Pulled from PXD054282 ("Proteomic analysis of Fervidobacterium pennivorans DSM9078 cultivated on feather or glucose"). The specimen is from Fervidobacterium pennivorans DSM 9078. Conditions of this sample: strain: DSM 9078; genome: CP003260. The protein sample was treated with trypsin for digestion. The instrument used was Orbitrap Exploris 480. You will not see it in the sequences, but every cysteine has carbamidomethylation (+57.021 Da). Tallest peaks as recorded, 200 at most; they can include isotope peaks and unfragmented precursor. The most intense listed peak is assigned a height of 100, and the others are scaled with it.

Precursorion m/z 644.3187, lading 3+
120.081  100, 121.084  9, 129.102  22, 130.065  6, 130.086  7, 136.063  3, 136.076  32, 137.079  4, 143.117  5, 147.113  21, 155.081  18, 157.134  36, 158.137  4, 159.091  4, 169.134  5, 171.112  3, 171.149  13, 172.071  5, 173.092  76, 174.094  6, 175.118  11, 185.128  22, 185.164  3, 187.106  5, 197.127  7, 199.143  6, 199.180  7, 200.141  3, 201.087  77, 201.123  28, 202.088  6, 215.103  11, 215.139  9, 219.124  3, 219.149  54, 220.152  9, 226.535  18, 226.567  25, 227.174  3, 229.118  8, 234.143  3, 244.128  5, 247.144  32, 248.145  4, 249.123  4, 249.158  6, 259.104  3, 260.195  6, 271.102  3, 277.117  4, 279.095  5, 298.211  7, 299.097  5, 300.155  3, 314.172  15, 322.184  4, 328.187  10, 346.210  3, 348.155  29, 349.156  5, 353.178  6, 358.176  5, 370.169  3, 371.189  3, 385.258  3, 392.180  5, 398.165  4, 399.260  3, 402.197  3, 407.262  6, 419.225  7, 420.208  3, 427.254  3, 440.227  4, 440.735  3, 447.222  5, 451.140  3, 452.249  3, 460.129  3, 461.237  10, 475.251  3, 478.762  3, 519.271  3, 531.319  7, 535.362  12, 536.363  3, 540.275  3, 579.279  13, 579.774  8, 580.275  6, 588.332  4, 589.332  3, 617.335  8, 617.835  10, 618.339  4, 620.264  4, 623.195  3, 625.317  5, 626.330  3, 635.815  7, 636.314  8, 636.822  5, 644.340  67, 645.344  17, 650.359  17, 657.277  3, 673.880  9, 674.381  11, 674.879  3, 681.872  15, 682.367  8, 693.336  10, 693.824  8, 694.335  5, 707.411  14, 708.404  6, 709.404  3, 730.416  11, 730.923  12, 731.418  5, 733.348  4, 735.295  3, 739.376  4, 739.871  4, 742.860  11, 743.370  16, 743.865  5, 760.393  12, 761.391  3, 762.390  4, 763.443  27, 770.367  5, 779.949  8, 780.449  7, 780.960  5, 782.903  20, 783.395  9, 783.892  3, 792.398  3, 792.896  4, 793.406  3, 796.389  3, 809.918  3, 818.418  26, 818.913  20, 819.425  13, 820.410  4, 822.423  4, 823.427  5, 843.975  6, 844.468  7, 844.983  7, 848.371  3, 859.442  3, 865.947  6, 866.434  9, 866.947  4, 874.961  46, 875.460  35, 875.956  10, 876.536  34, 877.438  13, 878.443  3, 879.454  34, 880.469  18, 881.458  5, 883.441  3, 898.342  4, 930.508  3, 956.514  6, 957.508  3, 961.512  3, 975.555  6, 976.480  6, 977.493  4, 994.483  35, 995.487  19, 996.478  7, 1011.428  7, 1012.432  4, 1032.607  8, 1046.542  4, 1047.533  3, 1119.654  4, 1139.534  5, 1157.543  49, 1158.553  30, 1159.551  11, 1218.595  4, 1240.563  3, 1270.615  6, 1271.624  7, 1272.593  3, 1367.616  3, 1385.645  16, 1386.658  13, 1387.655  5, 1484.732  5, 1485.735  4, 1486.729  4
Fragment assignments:
* 147.113 = y1
* 260.195 = y2
* 407.262 = y3
* 535.362 = y4
* 707.411 = y6
* 822.423 = y7
* 879.454 = y8
* 440.227 = y8^2
* 994.483 = y9
* 1157.543 = y10
* 579.279 = y10^2
* 1270.615 = y11
* 635.815 = y11^2
* 1385.645 = y12
* 693.336 = y12^2
* 1484.732 = y13
* 742.860 = y13^2
* 792.398 = y14^2
* 865.947 = y15^2
* 201.087 = b2
* 348.155 = b3
* 447.222 = b4
* 129.102 = y1-H2O
* 130.086 = y1-NH3
* 976.480 = y9-H2O
* 1139.534 = y10-H2O
* 783.395 = y14-H2O^2
* 173.092 = a2
* 419.225 = a4
* 171.149 = int(VV-CO)
* 187.106 = int(VD-CO)
* 199.143 = int(VV)
* 201.123 = int(DI-CO)
* 215.103 = int(VD)
* 219.149 = int(FV-CO)
* 229.118 = int(DI)
* 244.128 = int(DK)
* 247.144 = int(FV)
* 249.123 = int(EF-CO)
* 277.117 = int(EF)
* 279.095 = int(YD)
* 314.172 = int(VVD)
* 328.187 = int(VDI)
* 346.210 = int(FVV)
* 392.180 = int(DIY)
* 427.254 = int(VVDI)
* 461.237 = int(FVVD)
* 475.251 = int(EFVV)
* 120.081 = imm(F)
* 136.076 = imm(Y)
* 121.084 = imm(F) iso1
* 137.079 = imm(Y) iso1
* 174.094 = a2 iso1
* 202.088 = b2 iso1
* 220.152 = int(FV-CO) iso1
* 248.145 = int(FV) iso1
* 349.156 = b3 iso1
* 536.363 = y4 iso1
* 636.314 = y11^2 iso1
* 783.892 = y14-H2O^2 iso1
* 792.896 = y14^2 iso1
* 995.487 = y9 iso1
* 1158.553 = y10 iso1
* 1159.551 = y10 iso2
* 1271.624 = y11 iso1
* 1386.658 = y12 iso1
* 1387.655 = y12 iso2
* 1485.735 = y13 iso1
* 1486.729 = y13 iso2
Candidate: AEFVVDIYDGDGDKFLK - confident
PTMs: none | Elemental formula: C89H131N19O29 | Calculated monoisotopic mass: 1929.9360 Da | Share of listed intensity explained: 49% | Bonds covered: 14 of 16 | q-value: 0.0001 | Protein's organism: Fervidobacterium pennivorans | Neutral mass: 1929.934 Da